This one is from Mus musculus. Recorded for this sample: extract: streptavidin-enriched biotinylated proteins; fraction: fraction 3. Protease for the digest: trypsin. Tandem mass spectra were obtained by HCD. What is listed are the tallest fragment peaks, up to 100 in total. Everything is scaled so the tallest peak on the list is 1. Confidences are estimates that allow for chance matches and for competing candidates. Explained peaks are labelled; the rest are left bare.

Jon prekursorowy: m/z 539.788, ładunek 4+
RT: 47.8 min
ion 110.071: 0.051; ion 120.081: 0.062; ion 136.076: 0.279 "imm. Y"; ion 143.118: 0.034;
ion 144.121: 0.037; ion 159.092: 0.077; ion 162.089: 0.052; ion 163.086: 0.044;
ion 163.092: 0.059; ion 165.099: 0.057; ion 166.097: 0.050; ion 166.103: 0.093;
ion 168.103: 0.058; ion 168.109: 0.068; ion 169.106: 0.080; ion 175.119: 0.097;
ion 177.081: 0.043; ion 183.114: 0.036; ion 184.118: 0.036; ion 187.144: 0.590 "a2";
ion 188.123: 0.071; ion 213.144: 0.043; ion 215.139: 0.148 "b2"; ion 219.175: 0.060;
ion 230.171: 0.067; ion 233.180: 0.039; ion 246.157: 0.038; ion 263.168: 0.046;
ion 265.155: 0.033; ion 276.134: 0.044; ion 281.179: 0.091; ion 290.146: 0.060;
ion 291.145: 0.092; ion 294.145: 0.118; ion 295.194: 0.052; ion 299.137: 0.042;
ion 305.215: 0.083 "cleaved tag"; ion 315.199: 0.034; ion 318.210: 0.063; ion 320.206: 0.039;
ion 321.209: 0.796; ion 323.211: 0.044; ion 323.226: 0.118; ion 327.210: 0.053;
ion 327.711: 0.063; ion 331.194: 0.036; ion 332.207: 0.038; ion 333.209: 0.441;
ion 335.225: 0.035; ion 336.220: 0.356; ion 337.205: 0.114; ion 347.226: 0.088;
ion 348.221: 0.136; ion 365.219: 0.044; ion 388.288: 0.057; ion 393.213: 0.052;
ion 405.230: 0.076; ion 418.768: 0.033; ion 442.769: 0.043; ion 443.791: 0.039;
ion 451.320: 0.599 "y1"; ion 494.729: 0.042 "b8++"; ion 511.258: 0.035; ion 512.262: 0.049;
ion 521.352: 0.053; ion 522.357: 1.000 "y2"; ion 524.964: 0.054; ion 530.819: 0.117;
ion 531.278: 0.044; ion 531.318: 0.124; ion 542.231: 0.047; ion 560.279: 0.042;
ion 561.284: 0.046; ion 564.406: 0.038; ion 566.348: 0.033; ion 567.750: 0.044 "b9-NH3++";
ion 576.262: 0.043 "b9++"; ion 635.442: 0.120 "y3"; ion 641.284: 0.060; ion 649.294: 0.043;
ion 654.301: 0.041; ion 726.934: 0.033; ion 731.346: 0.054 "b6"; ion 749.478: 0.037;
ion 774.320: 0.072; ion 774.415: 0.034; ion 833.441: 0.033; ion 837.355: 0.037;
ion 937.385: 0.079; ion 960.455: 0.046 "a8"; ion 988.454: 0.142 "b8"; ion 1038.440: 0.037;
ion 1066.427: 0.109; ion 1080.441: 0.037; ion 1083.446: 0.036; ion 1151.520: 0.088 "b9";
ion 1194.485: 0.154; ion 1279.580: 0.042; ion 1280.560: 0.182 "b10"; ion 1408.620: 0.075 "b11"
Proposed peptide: TLNDMRQEYEQLIAK(+304.21)
Confidence: very strong
Also possible: nothing close
PTMs: a TMTpro tag on K15
Elemental formula: C87[13C]7H155N23[15N]2O30S
Monoisotopic mass: 2155.1268 Da
Matched intensity: 36%
Bonds covered: 9 of 14
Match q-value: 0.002
Protein: Keratin, type I cytoskeletal 9 (KRT9, P35527)
Protein positions: 322-336
Stretches of unproven order: T1-L2, N3-R6, Q7-E8